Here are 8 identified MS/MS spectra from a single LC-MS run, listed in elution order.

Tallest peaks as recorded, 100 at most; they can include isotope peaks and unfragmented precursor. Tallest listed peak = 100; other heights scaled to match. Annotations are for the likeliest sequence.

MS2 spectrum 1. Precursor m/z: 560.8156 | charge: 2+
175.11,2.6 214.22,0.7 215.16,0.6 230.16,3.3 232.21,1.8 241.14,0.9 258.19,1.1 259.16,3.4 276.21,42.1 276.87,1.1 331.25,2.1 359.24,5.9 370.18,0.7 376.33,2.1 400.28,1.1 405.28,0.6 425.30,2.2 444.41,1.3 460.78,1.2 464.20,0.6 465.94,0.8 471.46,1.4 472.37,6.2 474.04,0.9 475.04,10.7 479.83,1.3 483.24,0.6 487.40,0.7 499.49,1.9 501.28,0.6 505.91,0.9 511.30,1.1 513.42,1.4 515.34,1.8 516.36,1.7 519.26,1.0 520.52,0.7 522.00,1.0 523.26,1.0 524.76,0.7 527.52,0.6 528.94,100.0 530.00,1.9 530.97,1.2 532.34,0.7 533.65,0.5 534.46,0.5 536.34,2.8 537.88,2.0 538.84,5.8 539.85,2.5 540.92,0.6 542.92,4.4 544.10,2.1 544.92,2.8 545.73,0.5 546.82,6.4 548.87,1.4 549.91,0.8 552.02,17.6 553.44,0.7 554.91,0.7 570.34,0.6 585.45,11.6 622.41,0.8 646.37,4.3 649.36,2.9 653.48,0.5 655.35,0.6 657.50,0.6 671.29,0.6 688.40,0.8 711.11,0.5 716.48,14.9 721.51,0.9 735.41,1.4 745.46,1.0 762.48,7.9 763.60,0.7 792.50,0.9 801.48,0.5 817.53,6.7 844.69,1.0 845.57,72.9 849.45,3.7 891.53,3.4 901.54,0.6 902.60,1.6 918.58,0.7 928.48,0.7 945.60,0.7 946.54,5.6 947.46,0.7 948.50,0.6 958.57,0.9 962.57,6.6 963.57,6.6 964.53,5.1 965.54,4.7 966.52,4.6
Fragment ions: y1 (175.11), y2 (276.21), y4 (536.34), y5 (649.36), y6 (762.48), b1 (359.24), b2 (472.37), b3 (585.45), b4 (716.48), b5 (845.57), b6 (946.54), y2-NH3 (259.16), a1 (331.25), a5 (817.53), parent-H2O 2+ (552.02), y6 isotope (763.60), b6 isotope (947.46)
Best match: (+229.16)-ELLMETR
Confidence: firm
Close rivals: none in contention
Modified residues: a TMT 6/10/11-plex tag on the N-terminus | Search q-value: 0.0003

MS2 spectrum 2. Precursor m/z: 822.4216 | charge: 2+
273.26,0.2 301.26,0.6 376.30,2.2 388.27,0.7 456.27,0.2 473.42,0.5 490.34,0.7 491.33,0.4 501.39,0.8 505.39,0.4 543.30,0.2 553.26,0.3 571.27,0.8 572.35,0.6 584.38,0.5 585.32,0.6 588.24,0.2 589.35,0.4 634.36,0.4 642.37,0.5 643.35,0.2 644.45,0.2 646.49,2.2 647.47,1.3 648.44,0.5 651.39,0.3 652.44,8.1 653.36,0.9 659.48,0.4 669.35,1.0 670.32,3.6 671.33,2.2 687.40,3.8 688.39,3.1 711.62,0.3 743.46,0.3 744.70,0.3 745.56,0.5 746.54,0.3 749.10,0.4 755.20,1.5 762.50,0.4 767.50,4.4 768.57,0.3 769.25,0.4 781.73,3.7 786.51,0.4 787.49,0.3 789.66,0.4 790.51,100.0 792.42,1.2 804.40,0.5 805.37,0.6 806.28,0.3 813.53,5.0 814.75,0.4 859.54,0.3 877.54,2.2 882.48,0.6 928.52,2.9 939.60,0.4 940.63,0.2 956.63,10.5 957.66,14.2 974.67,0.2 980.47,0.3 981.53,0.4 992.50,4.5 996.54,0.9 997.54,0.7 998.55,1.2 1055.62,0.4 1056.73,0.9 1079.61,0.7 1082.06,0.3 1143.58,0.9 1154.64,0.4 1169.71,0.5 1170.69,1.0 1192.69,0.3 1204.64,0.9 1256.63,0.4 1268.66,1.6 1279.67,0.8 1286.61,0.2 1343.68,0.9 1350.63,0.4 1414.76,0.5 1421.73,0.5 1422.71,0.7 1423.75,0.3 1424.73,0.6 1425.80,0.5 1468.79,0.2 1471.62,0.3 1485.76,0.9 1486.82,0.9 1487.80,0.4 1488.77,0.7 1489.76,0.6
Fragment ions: y1 (376.30), y3 (652.44), y4 (767.50), b6 (877.54), b7 (992.50), parent-H2O 2+ (813.53), y3 isotope (653.36), y4 isotope (768.57)
Best match: (+229.16)-ASLM(+15.99)NDDFEK(+229.16)
Confidence: good
Close rivals: none in contention
Modified residues: a TMT 6/10/11-plex tag on the N-terminus, oxidation on M4 and a TMT 6/10/11-plex tag on K10 | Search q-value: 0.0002

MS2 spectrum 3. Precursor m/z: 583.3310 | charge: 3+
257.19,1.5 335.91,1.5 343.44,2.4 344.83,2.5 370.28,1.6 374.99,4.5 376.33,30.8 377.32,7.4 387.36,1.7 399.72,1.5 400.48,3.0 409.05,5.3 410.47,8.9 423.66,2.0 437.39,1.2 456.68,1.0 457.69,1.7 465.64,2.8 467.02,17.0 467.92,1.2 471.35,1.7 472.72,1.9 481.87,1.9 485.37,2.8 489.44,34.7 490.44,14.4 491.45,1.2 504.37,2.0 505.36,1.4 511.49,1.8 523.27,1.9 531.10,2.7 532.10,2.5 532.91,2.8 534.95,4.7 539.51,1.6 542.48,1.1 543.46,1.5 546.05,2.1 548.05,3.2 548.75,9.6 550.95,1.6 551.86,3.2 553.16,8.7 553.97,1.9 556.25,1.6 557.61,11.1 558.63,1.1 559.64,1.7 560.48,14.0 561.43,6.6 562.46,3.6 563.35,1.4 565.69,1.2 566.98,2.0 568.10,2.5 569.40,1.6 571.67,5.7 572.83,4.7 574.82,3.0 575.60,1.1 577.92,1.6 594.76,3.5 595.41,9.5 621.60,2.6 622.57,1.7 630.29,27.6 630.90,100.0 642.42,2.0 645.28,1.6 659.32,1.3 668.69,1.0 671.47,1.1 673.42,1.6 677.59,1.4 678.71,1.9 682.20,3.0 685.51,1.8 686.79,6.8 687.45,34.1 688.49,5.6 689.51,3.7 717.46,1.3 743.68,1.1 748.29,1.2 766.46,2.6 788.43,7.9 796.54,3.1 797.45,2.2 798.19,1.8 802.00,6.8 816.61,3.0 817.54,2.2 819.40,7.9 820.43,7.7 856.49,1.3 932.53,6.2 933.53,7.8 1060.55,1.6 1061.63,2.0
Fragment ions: y1 (376.33), y2 (489.44), y3 (560.48), y4 2+ (344.83), y5 (816.61), b6 (819.40), b6 2+ (410.47), b7 (932.53), b7 2+ (467.02), b10 2+ (630.29), y1 isotope (377.32), y2 isotope (490.44), y3 isotope (561.43)
Best match: (+229.16)-DAM(+15.99)NAAIQQAIK(+229.16)
Confidence: firm
Close rivals: none in contention
Modified residues: a TMT 6/10/11-plex tag on the N-terminus, oxidation on M3 and a TMT 6/10/11-plex tag on K12 | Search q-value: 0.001

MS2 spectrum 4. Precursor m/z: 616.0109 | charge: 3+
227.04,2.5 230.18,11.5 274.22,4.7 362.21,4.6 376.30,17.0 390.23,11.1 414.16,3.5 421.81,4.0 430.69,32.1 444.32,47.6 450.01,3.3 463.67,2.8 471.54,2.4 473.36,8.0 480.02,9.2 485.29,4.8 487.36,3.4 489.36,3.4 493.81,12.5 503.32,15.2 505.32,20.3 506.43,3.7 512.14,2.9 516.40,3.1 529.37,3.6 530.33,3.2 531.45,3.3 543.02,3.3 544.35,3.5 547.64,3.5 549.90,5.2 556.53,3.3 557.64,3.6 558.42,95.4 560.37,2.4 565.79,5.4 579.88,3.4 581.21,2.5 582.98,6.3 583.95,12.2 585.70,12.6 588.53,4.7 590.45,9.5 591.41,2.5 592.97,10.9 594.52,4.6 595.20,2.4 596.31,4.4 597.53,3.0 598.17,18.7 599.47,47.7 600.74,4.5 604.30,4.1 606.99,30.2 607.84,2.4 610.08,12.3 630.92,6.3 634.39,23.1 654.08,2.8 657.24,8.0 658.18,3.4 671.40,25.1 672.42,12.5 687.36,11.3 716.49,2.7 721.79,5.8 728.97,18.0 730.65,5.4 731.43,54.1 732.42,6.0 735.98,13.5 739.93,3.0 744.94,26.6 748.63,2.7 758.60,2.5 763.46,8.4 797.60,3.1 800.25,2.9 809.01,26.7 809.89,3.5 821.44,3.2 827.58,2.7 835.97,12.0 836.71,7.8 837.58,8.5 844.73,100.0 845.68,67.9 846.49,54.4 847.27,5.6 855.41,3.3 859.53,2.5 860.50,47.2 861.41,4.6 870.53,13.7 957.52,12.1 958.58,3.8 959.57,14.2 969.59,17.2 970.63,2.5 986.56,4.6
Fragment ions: y1 (376.30), y2 (505.32), y3 (634.39), y4 (763.46), y5 (860.50), y5 2+ (430.69), y6 (959.57), y7 2+ (558.42), y10 2+ (728.97), b1 (390.23), b2 (503.32), b4 (731.43), b5 2+ (444.32), b6 (986.56), b6 2+ (493.81), b8 2+ (606.99), b9 2+ (671.40), b10 2+ (735.98), y2-H2O (487.36), b5-NH3 (870.53), b6-NH3 (969.59), a1 (362.21), parent-H2O 3+ (610.08), y2 isotope (506.43), b4 isotope (732.42), y5 isotope (861.41), b6-NH3 isotope (970.63)
Best match: (+229.16)-C(+57.02)LLDRVPEEEK(+229.16)
Confidence: firm
Close rivals: none in contention
Modified residues: a TMT 6/10/11-plex tag on the N-terminus, carbamidomethylation on C1 and a TMT 6/10/11-plex tag on K11 | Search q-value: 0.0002

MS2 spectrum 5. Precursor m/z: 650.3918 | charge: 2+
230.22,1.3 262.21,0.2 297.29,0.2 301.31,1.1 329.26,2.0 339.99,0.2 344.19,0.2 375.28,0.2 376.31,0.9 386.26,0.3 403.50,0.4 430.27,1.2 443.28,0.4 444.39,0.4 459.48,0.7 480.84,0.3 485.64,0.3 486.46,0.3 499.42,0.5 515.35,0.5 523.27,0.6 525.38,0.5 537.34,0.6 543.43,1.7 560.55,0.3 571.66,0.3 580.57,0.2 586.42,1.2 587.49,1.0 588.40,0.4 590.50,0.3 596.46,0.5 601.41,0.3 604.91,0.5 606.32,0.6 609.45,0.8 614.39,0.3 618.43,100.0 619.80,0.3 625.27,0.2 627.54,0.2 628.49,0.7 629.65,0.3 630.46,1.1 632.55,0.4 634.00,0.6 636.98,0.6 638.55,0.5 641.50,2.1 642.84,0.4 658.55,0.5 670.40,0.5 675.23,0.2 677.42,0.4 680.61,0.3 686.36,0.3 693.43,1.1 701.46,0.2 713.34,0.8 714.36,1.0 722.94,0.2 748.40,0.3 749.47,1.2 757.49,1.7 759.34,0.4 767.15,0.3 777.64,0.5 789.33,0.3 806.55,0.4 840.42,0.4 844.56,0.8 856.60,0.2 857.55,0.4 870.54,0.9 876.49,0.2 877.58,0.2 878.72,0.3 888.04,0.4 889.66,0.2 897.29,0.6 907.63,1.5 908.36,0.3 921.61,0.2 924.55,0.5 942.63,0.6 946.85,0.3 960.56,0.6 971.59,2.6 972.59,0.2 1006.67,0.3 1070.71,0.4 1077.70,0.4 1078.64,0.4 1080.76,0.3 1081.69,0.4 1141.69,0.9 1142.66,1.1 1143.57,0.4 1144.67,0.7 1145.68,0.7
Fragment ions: y6 (971.59), parent-H2O 2+ (641.50), y6 isotope (972.59)
Best match: (+229.16)-VTISFM(+15.99)K(+229.16)
Confidence: good
Close rivals: none in contention
Modified residues: a TMT 6/10/11-plex tag on the N-terminus, oxidation on M6 and a TMT 6/10/11-plex tag on K7 | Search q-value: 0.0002

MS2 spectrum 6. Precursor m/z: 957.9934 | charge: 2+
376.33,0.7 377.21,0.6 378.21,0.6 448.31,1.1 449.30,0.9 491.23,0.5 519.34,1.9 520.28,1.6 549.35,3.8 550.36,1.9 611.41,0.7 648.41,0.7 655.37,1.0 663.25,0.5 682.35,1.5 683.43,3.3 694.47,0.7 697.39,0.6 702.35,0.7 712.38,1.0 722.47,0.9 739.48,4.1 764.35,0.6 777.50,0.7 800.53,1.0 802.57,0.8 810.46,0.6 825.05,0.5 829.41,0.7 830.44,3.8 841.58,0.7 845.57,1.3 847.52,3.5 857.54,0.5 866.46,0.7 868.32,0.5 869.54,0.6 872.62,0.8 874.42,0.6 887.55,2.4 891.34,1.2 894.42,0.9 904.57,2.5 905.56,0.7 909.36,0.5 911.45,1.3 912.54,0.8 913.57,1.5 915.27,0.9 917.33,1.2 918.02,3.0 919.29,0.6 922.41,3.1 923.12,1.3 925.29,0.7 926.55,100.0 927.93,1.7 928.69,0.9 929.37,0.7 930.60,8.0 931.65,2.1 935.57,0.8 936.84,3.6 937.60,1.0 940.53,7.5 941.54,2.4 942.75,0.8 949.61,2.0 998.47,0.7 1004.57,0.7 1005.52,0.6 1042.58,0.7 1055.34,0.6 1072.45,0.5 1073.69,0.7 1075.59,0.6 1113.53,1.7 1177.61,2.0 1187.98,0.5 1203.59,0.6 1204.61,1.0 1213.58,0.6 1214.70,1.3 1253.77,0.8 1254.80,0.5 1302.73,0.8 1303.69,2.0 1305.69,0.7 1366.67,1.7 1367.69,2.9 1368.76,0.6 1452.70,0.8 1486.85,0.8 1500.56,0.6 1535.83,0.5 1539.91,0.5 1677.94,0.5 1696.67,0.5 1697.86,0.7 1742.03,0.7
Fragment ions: y5 (549.35)
Best match: (+229.16)-SM(+15.99)FTQALNLDSTSVR
Confidence: good
Close rivals: none in contention
Modified residues: a TMT 6/10/11-plex tag on the N-terminus and oxidation on M2 | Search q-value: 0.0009

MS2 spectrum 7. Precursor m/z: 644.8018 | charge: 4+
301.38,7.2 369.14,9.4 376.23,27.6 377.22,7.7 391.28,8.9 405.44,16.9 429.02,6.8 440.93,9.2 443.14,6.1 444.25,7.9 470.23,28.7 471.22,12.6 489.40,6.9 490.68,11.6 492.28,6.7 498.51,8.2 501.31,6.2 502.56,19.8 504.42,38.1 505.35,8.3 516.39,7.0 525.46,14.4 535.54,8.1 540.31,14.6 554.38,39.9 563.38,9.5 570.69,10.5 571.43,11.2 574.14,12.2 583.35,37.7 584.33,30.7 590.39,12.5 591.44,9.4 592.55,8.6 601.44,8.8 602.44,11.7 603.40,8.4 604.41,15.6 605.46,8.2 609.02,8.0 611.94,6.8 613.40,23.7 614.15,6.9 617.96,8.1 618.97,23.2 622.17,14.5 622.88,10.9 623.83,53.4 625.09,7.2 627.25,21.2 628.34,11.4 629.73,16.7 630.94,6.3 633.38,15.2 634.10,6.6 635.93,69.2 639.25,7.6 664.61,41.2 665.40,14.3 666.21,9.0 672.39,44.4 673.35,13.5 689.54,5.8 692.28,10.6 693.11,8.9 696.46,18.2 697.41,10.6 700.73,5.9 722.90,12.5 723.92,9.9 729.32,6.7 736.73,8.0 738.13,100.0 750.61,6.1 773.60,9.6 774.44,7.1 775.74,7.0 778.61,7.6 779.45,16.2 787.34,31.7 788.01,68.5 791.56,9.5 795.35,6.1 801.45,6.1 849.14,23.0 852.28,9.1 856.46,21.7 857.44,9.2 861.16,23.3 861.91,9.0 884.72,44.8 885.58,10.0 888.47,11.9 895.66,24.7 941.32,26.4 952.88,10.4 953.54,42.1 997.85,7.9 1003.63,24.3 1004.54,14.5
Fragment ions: y3 (369.14), y4 (470.23), y5 (583.35), y6 (696.46), y7 (856.46), y8 (1003.63), y13 2+ (791.56), y14 2+ (849.14), y15 2+ (884.72), y16 2+ (952.88), y16 3+ (635.93), b2 (504.42), b4 (672.39), b5 2+ (405.44), b6 2+ (440.93), b7 2+ (498.51), b10 2+ (664.61), b11 2+ (738.13), b12 2+ (787.34), b13 2+ (861.16), b2 isotope (505.35), b4 isotope (673.35), y6 isotope (697.41), y7 isotope (857.44), y8 isotope (1004.54)
Best match: (+229.16)-C(+57.02)NPAHADGDC(+57.02)FVFC(+57.02)ILTHGR
Confidence: firm
Close rivals: none in contention
Modified residues: a TMT 6/10/11-plex tag on the N-terminus, carbamidomethylation on C1, carbamidomethylation on C10 and carbamidomethylation on C14 | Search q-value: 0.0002

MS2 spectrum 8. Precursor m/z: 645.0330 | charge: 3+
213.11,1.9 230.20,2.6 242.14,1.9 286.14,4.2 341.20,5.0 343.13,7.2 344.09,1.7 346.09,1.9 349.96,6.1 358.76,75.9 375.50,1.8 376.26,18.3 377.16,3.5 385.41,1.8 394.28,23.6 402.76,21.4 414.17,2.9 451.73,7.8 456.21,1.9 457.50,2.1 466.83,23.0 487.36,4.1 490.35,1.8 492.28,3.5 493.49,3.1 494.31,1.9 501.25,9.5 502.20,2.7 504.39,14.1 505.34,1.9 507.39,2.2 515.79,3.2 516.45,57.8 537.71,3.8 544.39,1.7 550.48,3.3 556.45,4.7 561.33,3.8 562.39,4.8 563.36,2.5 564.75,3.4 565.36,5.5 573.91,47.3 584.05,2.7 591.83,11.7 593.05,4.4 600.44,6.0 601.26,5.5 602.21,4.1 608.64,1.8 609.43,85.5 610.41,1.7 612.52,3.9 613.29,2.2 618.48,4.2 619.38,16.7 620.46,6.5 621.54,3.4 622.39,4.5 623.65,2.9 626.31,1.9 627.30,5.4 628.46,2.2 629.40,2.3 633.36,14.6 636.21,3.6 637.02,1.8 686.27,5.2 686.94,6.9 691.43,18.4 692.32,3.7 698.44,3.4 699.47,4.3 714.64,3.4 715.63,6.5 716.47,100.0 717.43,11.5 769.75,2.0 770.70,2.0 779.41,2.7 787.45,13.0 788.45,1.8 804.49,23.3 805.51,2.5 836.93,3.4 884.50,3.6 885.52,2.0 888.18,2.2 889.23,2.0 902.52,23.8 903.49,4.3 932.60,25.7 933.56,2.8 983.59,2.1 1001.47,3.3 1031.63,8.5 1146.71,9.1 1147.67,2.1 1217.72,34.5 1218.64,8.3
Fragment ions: y1 (376.26), y2 (504.39), y3 (619.38), y4 (716.47), y4 2+ (358.76), y5 (787.45), y5 2+ (394.28), y6 (902.52), y6 2+ (451.73), y7 2+ (501.25), b3 (544.39), b4 (691.43), b5 (804.49), b5 2+ (402.76), b6 (932.60), b6 2+ (466.83), b7 (1031.63), b8 (1146.71), b8 2+ (573.91), b9 (1217.72), b9 2+ (609.43), b12 2+ (779.41), y2-NH3 (487.36), y4-H2O (698.44), y7-H2O (983.59), b7 2+ or a3 (516.45), y1 isotope (377.16), y2 isotope (505.34), y3 isotope (620.46), b4 isotope (692.32), y4 isotope (717.43), y5 isotope (788.45), b5 isotope (805.51), y6 isotope (903.49), b6 isotope (933.56), b8 isotope (1147.67), b9 isotope (1218.64)
Best match: (+229.16)-LNSFIQVDAPDQK(+229.16)
Confidence: firm
Close rivals: none in contention
Modified residues: a TMT 6/10/11-plex tag on the N-terminus and a TMT 6/10/11-plex tag on K13 | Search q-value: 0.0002

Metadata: Sampled organism(s): Homo sapiens. Recorded for this sample: run type: fraction series; strain: Jurkat; material: cells; health: T-cell acute lymphoblastic leukemia cell line; time: 4 hours; tmt channels: vehicle (DMSO) x3, ALV1 1 µM, ALV2 1 µM; fraction: 9. Peptides were generated by digestion with trypsin. Acquisition details: instrument Orbitrap Fusion Lumos, fragmentation CID. MS2 resolution: low (0.5 m/z tolerance).